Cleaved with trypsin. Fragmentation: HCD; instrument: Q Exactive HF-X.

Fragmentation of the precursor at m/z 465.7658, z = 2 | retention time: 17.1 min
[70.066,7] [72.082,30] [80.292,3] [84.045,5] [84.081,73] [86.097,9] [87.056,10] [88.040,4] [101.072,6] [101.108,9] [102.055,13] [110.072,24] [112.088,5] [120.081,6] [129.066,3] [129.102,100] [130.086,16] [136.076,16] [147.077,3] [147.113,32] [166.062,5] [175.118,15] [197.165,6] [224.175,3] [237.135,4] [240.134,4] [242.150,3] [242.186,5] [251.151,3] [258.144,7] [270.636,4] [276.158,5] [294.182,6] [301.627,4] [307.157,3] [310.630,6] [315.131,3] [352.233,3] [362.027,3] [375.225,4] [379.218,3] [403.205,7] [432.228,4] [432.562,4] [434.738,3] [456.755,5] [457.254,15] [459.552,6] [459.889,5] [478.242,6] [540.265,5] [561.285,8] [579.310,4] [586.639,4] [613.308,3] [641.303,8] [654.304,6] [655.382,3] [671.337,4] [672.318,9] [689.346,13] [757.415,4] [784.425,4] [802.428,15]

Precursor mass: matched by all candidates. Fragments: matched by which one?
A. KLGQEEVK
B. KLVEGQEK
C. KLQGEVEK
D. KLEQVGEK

C
Ion types: b and y; matched: 6 for A, 7 for B, 9 for C and 7 for D.

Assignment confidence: very strong
Peaks accounted for:
Imm-V 72.082
Imm-E-H2O 84.045
Imm-K-NH3 84.081
Imm-L/I 86.097
Imm-Q 101.072
a(1) 101.108
Imm-E 102.055
y(1)-H2O 129.102
y(1)-NH3 130.086
y(1) 147.113
b(2)-H2O 224.175
b(2) 242.186
y(2)-H2O 258.144
y(2) 276.158
int. QGE 315.131
b(3)-H2O 352.233
y(3) 375.225
parent-H2O++ 456.755
parent-NH3++ 457.254
y(5) 561.285
b(6) 655.382
y(6)-H2O 671.337
y(6)-NH3 672.318
y(6) 689.346
b(7) 784.425
y(7) 802.428
Likely co-fragmented peptide: GRTYYVNHNNR (3+), giving y(1) 175.118, y(3) 403.205, b(4) 478.242, y(4) 540.265, b(5) 641.303, y(5) 654.304